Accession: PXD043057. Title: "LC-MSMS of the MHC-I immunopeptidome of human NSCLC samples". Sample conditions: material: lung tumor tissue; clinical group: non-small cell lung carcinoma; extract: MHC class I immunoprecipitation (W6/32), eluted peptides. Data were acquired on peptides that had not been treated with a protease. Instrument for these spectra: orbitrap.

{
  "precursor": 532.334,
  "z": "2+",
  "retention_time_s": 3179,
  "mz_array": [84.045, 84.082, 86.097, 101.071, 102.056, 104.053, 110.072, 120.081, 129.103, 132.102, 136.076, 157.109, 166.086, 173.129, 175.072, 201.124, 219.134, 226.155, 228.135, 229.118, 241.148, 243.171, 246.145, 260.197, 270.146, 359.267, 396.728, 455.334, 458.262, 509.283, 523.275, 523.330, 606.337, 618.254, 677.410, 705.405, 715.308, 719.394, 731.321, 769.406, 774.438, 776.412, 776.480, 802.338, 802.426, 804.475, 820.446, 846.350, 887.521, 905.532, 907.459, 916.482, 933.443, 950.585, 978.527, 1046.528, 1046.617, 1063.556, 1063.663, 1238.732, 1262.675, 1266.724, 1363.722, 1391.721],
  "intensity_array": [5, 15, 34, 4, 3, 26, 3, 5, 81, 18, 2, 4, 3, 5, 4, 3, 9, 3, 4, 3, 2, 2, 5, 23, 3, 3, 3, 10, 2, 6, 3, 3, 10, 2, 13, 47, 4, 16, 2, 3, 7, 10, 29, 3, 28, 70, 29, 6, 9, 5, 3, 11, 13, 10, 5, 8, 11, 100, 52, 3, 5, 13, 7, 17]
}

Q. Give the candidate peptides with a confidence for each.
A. RPASPPVVKL - very high, 99%

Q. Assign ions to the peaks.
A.
84.082  imm K-NH3
86.097  imm L/I
132.102  y1
243.171  y2-NH3
260.197  y2
359.267  y3
509.283  b5
523.330  parent-H2O^2+
606.337  b6
677.410  a7
705.405  b7
776.480  a8
804.475  b8
1063.663  parent

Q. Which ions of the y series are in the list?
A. y1, y2 and y3.

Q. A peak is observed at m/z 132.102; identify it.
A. m/z 132.102 = y1; the last residue (L), charge 1+.